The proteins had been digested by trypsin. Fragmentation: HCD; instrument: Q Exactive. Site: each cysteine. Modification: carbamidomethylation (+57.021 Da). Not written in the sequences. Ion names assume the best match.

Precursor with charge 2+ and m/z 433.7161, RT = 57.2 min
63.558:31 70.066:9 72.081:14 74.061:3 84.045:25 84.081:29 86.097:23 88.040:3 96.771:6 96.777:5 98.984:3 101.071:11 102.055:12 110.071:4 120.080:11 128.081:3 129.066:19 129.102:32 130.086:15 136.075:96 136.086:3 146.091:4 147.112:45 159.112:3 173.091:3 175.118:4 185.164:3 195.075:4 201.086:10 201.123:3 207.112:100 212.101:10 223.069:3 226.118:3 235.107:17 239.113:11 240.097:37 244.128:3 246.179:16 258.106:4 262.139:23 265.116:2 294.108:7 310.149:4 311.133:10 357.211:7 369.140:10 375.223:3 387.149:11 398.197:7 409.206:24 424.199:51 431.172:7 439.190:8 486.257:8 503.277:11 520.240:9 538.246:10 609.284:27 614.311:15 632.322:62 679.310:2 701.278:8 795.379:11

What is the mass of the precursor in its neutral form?
The value is 865.418 Da, the product of (m/z − 1.00728) and 2.

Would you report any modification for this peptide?
The answer is no.

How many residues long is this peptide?
It contains 7 residues.

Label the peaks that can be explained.
72.081 -> imm(V); 84.045 -> imm(E-H2O); 84.081 -> imm(K-NH3); 101.071 -> imm(Q); 102.055 -> imm(E); 129.102 -> y1-H2O+; 130.086 -> y1-NH3+; 136.075 -> imm(Y); 147.112 -> y1+; 207.112 -> a2+; 235.107 -> b2+; 240.097 -> int EQ-H2O; 246.179 -> y2+; 258.106 -> int EQ; 357.211 -> y3-H2O+; 369.140 -> int EQE-H2O; 375.223 -> y3+; 387.149 -> int EQE; 398.197 -> y6++; 486.257 -> y4-NH3+; 503.277 -> y4+; 614.311 -> y5-H2O+; 632.322 -> y5+; 795.379 -> y6+

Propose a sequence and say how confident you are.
{"AYEQEVK": "confident"}